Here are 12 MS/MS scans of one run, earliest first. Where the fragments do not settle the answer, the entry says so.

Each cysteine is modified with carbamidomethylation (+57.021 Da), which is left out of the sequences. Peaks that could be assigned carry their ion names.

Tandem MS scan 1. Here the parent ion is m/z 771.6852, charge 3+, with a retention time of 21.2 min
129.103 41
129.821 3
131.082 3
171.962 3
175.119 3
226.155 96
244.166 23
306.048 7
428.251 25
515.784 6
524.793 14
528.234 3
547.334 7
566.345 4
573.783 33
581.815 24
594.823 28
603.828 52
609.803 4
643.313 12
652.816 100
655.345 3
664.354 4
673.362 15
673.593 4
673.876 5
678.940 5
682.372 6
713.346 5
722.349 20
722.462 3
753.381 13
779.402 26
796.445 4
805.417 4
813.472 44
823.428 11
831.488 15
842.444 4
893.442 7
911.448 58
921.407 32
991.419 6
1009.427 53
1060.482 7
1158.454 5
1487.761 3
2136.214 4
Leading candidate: unknown
Observed mass: 2312.034 Da

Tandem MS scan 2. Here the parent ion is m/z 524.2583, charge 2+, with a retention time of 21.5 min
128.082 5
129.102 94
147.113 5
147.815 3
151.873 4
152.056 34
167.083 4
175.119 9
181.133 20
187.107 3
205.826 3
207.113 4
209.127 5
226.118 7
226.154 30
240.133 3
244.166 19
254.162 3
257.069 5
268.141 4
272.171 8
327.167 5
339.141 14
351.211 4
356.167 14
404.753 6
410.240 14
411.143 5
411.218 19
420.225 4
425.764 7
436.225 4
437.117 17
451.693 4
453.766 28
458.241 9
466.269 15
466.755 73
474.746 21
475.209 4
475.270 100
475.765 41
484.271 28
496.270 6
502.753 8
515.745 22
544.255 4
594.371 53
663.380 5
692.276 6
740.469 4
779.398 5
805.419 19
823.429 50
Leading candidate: unknown
Observed mass: 1046.502 Da

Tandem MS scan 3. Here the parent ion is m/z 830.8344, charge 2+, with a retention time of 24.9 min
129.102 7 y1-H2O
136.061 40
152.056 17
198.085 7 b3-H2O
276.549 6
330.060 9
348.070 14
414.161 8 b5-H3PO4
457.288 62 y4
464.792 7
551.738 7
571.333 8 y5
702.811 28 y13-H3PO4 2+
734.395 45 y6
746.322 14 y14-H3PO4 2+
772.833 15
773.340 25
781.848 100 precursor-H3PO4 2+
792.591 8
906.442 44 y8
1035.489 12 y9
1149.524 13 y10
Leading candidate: ASGS[+79.9663]ENEGDYNPGRK - fairly confident, 95%
Source protein: DNA topoisomerase 2-beta (TOP2B, Q02880) | Observed mass: 1659.654 Da

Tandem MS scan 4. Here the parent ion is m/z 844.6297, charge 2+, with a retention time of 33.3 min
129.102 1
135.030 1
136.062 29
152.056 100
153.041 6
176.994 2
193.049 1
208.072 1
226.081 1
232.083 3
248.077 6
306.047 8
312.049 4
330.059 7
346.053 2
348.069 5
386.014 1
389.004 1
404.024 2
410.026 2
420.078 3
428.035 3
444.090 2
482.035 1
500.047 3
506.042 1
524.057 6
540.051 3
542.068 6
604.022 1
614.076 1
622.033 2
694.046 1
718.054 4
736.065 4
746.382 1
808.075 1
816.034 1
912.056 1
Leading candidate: no peptide assigned
Observed mass: 1687.245 Da

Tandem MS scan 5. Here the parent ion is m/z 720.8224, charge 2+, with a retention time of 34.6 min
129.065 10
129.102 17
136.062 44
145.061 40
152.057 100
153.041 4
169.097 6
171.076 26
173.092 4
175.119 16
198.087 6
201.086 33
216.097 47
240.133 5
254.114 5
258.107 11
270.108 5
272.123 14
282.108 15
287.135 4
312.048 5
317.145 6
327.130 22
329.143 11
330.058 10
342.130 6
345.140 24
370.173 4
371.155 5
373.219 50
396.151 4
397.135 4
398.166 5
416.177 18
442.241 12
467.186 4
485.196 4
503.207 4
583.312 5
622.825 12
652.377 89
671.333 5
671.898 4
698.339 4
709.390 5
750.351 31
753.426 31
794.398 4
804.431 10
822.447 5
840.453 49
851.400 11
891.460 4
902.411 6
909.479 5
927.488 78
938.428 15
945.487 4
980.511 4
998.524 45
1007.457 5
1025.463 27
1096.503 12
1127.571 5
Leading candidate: unassigned
Observed mass: 1439.630 Da

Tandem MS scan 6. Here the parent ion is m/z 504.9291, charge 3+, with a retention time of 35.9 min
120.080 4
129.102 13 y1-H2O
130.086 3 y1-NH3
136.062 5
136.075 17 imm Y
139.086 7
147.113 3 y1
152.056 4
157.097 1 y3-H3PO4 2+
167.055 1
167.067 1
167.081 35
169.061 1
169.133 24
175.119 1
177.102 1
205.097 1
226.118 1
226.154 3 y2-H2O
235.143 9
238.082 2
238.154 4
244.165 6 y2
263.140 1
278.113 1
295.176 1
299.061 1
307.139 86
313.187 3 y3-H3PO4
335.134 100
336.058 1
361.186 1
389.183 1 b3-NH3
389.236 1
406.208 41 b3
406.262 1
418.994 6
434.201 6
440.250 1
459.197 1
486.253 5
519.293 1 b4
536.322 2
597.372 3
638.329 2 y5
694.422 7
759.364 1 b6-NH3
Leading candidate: KYNLQEVVKS[+79.9663]PK - leaning, 75%
Observed mass: 1511.765 Da

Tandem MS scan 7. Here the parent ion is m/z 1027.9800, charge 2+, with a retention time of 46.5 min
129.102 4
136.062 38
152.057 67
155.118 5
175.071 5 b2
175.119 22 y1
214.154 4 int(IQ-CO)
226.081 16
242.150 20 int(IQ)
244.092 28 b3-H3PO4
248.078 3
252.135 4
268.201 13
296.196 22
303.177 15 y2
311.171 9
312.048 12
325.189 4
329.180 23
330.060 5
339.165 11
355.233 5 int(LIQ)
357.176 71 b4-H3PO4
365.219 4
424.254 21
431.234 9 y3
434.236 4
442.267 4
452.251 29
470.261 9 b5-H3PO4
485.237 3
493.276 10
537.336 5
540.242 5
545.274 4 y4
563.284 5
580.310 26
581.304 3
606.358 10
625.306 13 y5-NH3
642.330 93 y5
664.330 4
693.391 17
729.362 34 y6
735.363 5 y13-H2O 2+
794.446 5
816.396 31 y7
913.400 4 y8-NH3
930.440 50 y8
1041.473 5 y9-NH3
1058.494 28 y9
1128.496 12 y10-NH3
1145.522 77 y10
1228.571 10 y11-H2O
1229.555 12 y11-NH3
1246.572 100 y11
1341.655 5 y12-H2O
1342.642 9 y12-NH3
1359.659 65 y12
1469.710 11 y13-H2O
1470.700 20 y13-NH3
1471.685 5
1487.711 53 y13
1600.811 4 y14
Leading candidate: SSS[+79.9663]LIQLTSQNSSPNQQR - confident, 98%
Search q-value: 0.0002 | Source protein: Cleavage and polyadenylation specificity factor subunit 4 (CPSF4, O95639) | Observed mass: 2053.945 Da

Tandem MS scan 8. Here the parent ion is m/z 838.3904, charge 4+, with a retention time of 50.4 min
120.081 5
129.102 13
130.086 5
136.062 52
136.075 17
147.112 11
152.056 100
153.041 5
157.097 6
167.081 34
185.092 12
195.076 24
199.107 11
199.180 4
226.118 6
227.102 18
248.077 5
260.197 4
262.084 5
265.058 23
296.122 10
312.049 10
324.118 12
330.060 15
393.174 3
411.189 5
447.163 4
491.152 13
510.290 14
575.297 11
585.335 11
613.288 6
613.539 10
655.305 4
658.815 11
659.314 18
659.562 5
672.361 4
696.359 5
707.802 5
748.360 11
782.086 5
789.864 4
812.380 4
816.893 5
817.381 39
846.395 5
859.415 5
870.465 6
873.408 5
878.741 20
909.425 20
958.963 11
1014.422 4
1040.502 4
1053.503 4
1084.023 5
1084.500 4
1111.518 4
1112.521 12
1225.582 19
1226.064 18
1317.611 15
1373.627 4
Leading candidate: no confident match
Observed mass: 3349.532 Da

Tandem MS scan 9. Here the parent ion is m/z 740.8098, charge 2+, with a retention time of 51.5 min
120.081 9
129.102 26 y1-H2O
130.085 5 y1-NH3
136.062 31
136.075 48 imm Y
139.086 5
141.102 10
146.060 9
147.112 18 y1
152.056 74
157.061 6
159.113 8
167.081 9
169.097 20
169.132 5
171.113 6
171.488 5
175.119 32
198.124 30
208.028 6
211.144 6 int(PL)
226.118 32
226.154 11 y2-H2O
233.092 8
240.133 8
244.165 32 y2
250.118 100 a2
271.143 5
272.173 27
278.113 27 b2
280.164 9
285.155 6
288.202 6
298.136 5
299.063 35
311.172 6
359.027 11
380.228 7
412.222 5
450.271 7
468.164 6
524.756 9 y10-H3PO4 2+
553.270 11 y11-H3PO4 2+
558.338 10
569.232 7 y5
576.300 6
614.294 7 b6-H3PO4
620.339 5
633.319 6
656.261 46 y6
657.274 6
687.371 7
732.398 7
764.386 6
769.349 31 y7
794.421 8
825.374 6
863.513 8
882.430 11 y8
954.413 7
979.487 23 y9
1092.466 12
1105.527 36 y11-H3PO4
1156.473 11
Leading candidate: NYGS[+79.9663]PLISGST[+79.9663]PK - leaning, 70%; NYGS[+79.9663]PLISGS[+79.9663]TPK - doubtful, 30%
The fragments leave the site open.
Source protein: Mediator of RNA polymerase II transcription subunit 1 (MED1, Q15648) | Observed mass: 1479.605 Da

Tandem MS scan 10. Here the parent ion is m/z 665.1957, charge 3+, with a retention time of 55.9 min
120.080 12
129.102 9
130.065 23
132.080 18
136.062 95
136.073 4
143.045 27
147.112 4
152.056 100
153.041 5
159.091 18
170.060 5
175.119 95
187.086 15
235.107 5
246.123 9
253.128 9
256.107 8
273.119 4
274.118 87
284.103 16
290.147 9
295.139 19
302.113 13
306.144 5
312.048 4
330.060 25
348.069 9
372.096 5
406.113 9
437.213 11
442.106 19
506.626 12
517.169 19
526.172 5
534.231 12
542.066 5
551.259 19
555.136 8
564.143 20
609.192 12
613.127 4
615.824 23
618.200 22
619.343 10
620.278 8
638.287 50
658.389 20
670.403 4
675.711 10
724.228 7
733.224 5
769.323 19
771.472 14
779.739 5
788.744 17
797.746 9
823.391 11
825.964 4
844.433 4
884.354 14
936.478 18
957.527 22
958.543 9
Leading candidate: unassigned
Observed mass: 1992.565 Da

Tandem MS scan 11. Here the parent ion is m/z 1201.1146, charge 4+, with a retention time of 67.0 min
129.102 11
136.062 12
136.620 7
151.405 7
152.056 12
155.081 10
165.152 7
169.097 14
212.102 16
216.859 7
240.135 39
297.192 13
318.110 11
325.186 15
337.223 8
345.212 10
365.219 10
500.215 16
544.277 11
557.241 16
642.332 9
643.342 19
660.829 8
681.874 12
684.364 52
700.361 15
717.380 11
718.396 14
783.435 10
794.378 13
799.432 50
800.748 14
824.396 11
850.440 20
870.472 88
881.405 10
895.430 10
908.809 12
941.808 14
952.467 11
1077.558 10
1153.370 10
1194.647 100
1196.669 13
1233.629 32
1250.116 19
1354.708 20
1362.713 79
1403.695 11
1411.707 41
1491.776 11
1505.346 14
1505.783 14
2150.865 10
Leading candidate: not identified
Observed mass: 4800.429 Da

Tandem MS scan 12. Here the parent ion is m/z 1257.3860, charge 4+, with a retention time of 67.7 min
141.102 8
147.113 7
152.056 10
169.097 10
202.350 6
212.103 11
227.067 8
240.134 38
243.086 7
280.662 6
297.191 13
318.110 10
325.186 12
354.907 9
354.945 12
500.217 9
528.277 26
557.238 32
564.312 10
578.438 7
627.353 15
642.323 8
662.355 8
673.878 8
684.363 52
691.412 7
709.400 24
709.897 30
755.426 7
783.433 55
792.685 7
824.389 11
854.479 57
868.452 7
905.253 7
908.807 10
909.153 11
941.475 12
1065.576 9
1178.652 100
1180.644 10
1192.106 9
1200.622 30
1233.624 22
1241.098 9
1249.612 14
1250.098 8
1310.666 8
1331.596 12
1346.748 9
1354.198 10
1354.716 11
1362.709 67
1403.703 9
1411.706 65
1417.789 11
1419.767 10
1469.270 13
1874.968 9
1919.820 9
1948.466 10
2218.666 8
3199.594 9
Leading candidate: no reliable match
Observed mass: 5025.515 Da

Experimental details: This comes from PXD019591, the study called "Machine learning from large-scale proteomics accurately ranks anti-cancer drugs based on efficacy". organism=Homo sapiens. Experimental condition: material: cancer cell line. Proteolytic enzyme: trypsin. Mass spectrometer Q Exactive Plus, fragmentation HCD.